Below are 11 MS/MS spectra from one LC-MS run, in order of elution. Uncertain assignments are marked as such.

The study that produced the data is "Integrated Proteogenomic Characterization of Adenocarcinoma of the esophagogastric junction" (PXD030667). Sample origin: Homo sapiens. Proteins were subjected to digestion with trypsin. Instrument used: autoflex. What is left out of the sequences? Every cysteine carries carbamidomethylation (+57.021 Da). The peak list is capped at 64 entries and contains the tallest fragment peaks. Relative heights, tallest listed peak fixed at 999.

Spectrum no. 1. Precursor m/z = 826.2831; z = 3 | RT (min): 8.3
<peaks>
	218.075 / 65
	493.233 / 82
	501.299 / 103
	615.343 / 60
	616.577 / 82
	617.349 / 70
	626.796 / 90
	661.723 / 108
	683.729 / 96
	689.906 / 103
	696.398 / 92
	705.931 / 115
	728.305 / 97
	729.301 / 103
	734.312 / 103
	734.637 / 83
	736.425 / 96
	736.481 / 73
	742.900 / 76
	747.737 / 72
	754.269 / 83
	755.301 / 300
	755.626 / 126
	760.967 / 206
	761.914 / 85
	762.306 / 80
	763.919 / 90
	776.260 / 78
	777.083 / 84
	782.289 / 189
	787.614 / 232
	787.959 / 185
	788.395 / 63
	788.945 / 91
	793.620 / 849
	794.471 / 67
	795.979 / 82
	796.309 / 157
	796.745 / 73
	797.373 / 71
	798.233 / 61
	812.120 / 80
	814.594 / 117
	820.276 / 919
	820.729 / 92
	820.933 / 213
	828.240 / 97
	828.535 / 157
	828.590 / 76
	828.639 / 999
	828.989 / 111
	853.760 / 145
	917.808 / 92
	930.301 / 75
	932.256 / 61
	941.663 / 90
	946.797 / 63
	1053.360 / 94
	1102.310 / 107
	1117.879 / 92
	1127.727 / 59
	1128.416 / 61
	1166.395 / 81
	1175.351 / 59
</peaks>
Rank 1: ENQS[Phospho]EGKGSDS[Phospho]DS[Phospho]EGDNPEKK, 0.25 or ENQSEGKGS[Phospho]DS[Phospho]DS[Phospho]EGDNPEKK, 0.20 or ENQS[Phospho]EGKGS[Phospho]DSDS[Phospho]EGDNPEKK, 0.20
What each peak is (best match): precursor-H2O+++ 820.28, precursor-H3PO4+++ 793.62, y4+ 501.30, y18++ 1053.36, y9-H3PO4++ 493.23, b14-H3PO4++ 796.75, y5+ 615.34

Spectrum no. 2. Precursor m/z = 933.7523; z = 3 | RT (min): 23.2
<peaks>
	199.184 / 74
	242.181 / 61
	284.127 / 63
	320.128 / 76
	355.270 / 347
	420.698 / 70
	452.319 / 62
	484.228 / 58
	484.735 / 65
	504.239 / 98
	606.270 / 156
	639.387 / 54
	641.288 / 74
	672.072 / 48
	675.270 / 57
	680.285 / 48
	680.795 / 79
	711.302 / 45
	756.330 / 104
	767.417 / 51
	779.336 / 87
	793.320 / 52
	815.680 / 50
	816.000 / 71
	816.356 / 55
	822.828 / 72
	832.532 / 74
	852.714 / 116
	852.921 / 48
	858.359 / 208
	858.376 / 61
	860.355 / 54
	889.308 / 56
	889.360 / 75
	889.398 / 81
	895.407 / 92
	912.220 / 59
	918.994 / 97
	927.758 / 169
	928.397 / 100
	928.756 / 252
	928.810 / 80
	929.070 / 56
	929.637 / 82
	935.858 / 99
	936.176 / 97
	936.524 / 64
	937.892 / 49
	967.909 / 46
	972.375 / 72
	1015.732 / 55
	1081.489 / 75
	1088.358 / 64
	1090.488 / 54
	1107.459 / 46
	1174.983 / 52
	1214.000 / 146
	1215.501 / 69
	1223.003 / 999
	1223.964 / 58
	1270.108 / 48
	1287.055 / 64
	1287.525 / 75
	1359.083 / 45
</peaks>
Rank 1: LLKPGEEPSEYTDEEDT[Dehydrated]KDHNKQD, 0.20 or LLKPGEEPSEYT[Dehydrated]DEEDTKDHNKQD, 0.05
What each peak is (best match): y21++ 1223.00, b3+ 355.27, precursor-H2O+++ 927.76, y10++ 606.27, y21-H2O++ 1214.00, y6+ 756.33, y4+ 504.24, a2+ 199.18, y5+ 641.29, y22++ 1287.06, b4+ 452.32, y8++ 484.23, y14++ 860.36, b7+ 767.42

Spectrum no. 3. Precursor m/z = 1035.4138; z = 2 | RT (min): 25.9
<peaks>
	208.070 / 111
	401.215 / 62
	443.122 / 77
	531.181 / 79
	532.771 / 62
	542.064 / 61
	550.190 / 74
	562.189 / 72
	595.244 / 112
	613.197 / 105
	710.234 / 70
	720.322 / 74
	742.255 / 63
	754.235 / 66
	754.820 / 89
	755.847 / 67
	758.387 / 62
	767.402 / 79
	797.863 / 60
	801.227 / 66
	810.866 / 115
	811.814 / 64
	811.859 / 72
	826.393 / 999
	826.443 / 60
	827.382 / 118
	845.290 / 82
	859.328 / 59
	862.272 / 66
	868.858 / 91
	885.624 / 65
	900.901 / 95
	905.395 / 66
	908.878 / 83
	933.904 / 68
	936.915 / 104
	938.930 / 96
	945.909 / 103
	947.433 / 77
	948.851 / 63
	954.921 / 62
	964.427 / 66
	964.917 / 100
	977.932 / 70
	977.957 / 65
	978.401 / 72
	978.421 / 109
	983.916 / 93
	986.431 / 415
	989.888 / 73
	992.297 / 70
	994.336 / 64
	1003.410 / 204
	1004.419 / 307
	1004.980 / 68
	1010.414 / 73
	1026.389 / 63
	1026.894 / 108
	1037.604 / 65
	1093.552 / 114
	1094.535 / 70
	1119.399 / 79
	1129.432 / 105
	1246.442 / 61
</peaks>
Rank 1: unassigned

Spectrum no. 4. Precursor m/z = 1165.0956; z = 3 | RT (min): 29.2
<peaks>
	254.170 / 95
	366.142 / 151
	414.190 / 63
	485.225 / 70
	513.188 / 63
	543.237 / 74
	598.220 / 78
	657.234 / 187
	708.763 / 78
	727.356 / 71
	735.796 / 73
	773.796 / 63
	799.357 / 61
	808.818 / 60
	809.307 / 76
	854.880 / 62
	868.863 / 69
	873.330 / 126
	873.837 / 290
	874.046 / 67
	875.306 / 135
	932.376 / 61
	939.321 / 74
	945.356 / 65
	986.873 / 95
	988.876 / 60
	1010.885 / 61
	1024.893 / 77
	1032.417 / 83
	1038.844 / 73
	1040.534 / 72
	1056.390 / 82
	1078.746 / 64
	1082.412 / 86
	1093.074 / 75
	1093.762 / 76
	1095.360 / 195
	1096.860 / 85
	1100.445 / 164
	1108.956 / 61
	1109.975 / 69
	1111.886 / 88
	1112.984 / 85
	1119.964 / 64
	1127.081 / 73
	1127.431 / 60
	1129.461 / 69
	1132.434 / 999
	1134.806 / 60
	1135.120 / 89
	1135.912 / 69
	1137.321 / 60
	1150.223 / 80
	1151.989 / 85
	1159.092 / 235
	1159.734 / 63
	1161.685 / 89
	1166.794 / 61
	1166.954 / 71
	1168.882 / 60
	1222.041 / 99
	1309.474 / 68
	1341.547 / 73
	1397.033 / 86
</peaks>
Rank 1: RCPAPGDTQHS[Phospho]EEAEPEPS[Phospho]QEAESGS[Phospho]WER, 0.10 or RCPAPGDT[Phospho]QHSEEAEPEPS[Phospho]QEAESGS[Phospho]WER, 0.05 or RCPAPGDTQHS[Phospho]EEAEPEPS[Phospho]QEAES[Phospho]GSWER, 0.05 or RCPAPGDT[Phospho]QHSEEAEPEPS[Phospho]QEAES[Phospho]GSWER, 0.05
What each peak is (best match): precursor-H3PO4+++ 1132.43, precursor-H2O+++ 1159.09, y18-NH3++ 1095.36, y4+ 657.23, b15++ 873.33, y9-H3PO4+ 1032.42, b12++ 708.76, y15++ 939.32, b4+ 485.23, b3+ 414.19, b14++ 808.82

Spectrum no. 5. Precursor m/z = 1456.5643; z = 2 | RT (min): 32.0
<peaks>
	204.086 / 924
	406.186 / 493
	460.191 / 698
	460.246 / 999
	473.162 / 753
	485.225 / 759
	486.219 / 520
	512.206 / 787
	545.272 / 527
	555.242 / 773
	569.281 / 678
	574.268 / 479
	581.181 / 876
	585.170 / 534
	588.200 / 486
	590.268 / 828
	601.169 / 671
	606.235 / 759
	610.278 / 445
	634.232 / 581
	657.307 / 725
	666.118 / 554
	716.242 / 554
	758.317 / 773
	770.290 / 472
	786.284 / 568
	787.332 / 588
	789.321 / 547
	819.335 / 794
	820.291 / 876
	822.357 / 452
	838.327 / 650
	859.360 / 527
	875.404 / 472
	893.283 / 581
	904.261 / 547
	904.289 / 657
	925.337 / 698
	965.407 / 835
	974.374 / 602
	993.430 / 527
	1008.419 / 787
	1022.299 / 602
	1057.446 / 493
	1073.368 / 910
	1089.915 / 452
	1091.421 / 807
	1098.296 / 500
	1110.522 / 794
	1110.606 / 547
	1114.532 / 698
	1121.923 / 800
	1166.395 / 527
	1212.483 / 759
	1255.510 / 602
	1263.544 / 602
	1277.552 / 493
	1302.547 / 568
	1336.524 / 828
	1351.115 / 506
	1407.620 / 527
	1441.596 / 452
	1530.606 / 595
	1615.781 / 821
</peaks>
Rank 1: SISQSSTDSYSSAASYTDSS[Phospho]DDETSPR at M+1, 0.25 or S[Phospho]ISQSSTDSYSSAASYTDSSDDETSPR at M+1, 0.10 or SISQSSTDSYSSAASYTDS[Phospho]SDDETSPR at M+1, 0.10
What each peak is (best match): y4+ 460.25, y9+ 1073.37, b6+ 590.27, y7+ 819.34, b5-H2O+ 485.23, b12-H2O+ 1212.48, b8-NH3+ 789.32, b5-NH3+ 486.22, y13++ 770.29, b15-H2O+ 1441.60

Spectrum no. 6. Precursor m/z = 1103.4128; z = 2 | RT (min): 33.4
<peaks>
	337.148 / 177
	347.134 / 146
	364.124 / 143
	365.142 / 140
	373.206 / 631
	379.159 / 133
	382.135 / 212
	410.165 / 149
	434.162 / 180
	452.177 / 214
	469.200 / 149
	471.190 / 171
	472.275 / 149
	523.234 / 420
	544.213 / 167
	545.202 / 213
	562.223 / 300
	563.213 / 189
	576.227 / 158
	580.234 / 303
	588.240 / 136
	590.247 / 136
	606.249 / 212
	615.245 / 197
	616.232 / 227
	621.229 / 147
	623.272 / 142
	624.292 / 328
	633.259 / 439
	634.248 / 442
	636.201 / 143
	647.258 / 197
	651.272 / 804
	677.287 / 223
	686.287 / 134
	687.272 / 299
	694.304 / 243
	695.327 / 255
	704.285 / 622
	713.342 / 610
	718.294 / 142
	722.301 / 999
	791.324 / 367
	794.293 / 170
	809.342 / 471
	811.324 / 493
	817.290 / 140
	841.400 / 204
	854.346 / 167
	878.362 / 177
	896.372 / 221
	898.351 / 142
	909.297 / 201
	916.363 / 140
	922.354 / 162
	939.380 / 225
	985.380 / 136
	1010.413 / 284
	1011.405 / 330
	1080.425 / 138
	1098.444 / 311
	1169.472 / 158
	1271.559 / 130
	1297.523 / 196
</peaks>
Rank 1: GGSYSQAASSN[Deamidated]SAQGS[Phospho]DVS[Phospho]LTA, 0.90
Mods: deamidation on N11, phosphorylation on S16 and phosphorylation on S19 | Precursor error: -1.7 ppm
What each peak is: b8+ 722.30, b7+ 651.27, y4-H3PO4+ 373.21, y8-H3PO4+ 811.32, b9+ 809.34, b7-NH3+ 634.25, b7-H2O+ 633.26, b9-H2O+ 791.32, b11+ 1011.41, b12+ 1098.44, b6+ 580.23, b6-H2O+ 562.22, y10-H3PO4+ 1010.41, y9-H3PO4+ 939.38, b10+ 896.37, b5+ 452.18, int S[Phospho]LT 382.14, y8+ 909.30, b14+ 1297.52, b6-NH3+ 563.21, b5-H2O+ 434.16, a4+ 337.15, b10-H2O+ 878.36, y4+ 471.19, b13+ 1169.47, y5-H3PO4+ 472.28, b4-H2O+ 347.13, int S[Phospho]LT-H2O 364.12, a7+ 623.27, b4+ 365.14, b12-H2O+ 1080.43, int YSQ 379.16

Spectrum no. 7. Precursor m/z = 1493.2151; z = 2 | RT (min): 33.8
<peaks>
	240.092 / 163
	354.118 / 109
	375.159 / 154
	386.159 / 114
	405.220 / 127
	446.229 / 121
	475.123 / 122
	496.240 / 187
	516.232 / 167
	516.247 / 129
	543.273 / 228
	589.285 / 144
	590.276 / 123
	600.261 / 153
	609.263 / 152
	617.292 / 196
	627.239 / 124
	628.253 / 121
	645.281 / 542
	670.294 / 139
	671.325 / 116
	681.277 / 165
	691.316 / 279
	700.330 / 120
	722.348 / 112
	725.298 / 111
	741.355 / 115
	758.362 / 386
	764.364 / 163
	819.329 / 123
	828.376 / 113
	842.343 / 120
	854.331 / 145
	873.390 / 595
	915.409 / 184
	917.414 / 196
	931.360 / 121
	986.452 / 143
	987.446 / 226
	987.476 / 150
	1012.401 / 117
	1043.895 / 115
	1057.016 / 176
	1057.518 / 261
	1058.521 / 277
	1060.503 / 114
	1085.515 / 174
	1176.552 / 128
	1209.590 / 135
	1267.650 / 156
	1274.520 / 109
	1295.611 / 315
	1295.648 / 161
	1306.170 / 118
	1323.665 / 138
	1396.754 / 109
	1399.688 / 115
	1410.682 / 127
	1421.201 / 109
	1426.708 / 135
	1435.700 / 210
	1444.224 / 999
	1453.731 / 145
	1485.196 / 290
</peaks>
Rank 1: STAQQELDGKPAS[Phospho]PTPVIVASHTANKEE, 0.60 or STAQQELDGKPASPT[Phospho]PVIVASHTANKEE, 0.30
What each peak is (best match): precursor-H3PO4++ 1444.22, b8+ 873.39, b6+ 645.28, b7+ 758.36, b13-H3PO4+ 1295.61, y6+ 691.32, b10+ 1058.52, y20++ isotope 1057.52, y8+ 915.41, y20++ 1057.02, y10+ 1085.52, y9+ 986.45, b12-NH3+ 1209.59, b5+ 516.25, b27-H2O++ 1410.68, y5+ 590.28, b6-NH3+ 628.25, b26-H3PO4++ 1306.17, y7+ 828.38

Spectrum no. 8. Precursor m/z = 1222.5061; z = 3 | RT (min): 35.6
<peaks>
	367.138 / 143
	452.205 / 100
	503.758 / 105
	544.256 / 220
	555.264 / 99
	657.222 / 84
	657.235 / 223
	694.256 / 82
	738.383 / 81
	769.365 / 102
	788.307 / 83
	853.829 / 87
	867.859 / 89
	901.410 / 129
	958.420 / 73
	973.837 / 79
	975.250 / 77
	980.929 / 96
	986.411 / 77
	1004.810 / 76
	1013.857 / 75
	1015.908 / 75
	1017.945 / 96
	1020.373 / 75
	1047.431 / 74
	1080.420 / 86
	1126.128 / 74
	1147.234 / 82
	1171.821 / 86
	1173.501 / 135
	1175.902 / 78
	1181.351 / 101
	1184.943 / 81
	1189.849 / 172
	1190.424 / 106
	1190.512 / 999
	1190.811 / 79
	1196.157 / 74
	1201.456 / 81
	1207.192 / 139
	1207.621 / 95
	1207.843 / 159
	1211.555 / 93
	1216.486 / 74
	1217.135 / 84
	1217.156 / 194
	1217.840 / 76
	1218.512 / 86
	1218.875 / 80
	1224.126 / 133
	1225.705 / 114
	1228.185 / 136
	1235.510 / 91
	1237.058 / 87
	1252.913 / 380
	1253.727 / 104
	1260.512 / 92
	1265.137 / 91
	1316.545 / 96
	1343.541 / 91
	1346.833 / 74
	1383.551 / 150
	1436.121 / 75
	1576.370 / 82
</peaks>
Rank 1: GSGEKPVS[Phospho]APGDDTESLHSQGEEEFDMPQPPHGH, 0.30 or GSGEKPVSAPGDDTESLHS[Phospho]QGEEEFDMPQPPHGH, 0.10 or GS[Phospho]GEKPVSAPGDDTESLHSQGEEEFDMPQPPHGH, 0.10 or GSGEKPVSAPGDDTES[Phospho]LHSQGEEEFDMPQPPHGH, 0.05
What each peak is (best match): y5+ 544.26, precursor-H3PO4+++ 1189.85, b26++ 1383.55, y7+ 769.37, y15++ 867.86, b11+ 1047.43, precursor-H2O+++ 1216.49

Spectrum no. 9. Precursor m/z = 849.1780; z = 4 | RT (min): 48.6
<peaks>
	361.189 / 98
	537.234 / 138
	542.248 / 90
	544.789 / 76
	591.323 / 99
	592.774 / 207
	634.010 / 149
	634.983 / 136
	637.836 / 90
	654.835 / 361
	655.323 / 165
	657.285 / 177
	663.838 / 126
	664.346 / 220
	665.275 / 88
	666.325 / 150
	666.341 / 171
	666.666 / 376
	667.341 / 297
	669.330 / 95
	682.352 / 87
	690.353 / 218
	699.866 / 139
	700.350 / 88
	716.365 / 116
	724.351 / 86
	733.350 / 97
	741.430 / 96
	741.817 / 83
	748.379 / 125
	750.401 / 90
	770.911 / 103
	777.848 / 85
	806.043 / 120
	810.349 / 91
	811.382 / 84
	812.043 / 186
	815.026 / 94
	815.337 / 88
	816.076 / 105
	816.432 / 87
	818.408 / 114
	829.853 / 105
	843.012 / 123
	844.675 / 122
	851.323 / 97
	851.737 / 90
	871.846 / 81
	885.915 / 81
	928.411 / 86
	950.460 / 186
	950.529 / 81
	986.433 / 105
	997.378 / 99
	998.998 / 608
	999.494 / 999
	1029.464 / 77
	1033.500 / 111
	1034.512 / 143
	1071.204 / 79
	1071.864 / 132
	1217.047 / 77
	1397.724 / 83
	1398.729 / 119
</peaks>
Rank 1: unknown

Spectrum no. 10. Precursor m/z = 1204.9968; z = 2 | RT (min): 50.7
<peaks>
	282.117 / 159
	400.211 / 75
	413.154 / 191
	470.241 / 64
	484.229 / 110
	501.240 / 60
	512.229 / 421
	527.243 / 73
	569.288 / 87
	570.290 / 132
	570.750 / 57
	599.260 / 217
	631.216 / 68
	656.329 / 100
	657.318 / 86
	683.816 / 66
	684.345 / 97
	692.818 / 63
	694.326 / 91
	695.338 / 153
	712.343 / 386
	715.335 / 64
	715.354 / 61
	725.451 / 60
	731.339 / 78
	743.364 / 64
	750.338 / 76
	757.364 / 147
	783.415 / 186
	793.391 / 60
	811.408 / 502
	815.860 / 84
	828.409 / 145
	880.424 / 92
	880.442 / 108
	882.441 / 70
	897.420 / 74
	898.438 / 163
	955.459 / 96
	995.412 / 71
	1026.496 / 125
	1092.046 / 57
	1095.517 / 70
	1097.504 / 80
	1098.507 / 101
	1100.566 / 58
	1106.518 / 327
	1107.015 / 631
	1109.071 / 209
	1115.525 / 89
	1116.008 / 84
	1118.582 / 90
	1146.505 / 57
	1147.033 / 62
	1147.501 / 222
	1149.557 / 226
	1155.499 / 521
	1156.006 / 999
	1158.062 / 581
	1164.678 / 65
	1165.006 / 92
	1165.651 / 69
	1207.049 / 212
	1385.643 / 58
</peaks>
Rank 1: HGSMVSLVSGAS[Phospho]GYS[Phospho]ATSTSSFK at M+1, 0.90 or HGSMVSLVSGASGY[Phospho]S[Phospho]ATSTSSFK at M+1, 0.05
Mods: phosphorylation on S12 and phosphorylation on S15
What each peak is (best match): precursor-H3PO4++ isotope 1156.01, precursor-H3PO4++ 1155.50, b8+ 811.41, b5+ 512.23, b7+ 712.34, b6+ 599.26, b4+ 413.15, a8+ 783.42, b9+ 898.44, b3+ 282.12, y7+ 757.36, y8+ 828.41, y5+ isotope 570.29, b11+ 1026.50, a5+ 484.23, b9-H2O+ 880.44, y6+ 656.33, a7+ 684.35, b10+ 955.46, b7-H2O+ 694.33, y5+ 569.29, y9-H3PO4+ 897.42, y9+ 995.41, b12-H3PO4+ 1095.52, b8-H2O+ 793.39

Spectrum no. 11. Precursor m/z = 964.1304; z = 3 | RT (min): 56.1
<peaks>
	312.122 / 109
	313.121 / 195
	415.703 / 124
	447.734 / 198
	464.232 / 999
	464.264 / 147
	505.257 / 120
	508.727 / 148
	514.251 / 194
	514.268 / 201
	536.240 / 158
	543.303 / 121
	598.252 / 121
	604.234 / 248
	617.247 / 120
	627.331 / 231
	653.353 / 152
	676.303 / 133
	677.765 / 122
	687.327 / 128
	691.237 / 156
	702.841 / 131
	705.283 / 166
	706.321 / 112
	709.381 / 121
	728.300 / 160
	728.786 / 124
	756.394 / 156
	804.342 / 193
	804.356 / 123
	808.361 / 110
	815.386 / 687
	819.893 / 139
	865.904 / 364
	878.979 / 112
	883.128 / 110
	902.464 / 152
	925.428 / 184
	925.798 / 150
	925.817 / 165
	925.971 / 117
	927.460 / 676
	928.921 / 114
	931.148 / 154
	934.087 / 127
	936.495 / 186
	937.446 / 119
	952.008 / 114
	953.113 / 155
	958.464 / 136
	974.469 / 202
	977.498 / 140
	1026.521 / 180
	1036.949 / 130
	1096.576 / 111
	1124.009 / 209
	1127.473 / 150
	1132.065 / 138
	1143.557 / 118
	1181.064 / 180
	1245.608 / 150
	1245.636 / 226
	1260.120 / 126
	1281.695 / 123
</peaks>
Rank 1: EAEALLQSM[Oxidation]GLTPES[Phospho]PIVPPPMSPSSK at M+1, 0.85
Mods: oxidation on M9 and phosphorylation on S15
What each peak is: y9++ 464.23, y15++ 815.39, y9+ 927.46, y16++ 865.90, int PES[Phospho]PI 604.23, b6+ 627.33, b5+ 514.25, y10+ 1026.52, precursor-H3PO4+++ 931.15, y13-H3PO4++ 653.35, y8++ 415.70, y5+ 505.26, b3-H2O+ 312.12